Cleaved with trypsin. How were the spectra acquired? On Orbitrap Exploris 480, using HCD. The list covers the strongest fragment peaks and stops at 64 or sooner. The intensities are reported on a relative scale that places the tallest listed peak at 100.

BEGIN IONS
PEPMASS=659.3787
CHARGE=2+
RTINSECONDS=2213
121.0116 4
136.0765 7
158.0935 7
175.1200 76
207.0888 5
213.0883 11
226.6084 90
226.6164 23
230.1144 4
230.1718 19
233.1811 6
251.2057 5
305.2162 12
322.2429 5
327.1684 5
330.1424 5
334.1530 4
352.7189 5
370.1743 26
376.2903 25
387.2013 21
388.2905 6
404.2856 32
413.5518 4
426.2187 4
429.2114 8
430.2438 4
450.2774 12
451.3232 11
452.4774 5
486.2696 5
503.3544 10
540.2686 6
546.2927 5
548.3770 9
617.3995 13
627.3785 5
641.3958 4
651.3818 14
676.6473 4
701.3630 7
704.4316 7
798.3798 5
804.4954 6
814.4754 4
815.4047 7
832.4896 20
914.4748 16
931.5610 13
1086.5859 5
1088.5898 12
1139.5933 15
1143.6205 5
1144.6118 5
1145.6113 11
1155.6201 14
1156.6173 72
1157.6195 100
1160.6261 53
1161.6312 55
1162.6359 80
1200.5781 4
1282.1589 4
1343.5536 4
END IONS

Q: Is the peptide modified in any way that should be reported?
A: Yes, the following: a TMTpro tag on the N-terminus.

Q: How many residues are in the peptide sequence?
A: Its length is 9 residues.

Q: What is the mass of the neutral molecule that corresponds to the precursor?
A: With 1.00728 as the proton mass, (m/z − 1.00728) × 2 = 1316.743 Da.

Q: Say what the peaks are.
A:
- y1-17, 158.09
- y1, 175.12
- intact tag, 305.22
- internal-NSQ, 330.14
- y3-17, 370.17
- a1, 376.29
- y3, 387.20
- b1, 404.29
- internal-VNSQ, 429.21
- y4, 486.27
- b2, 503.35
- b3, 617.40
- y6, 701.36
- b4, 704.43
- y7-17, 798.38
- a5, 804.50
- b5-18, 814.48
- y7, 815.40
- b5, 832.49
- y8, 914.47
- b6, 931.56

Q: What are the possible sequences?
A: (tmtpro)-VVNSQVPDR (confidence 0.99)

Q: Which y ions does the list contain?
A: y1, y3, y4, y6, y7 and y8.

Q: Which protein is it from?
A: GPI-anchor transamidase component GPAA1 (Gpaa1, Q9WTK3), residues 485 to 493.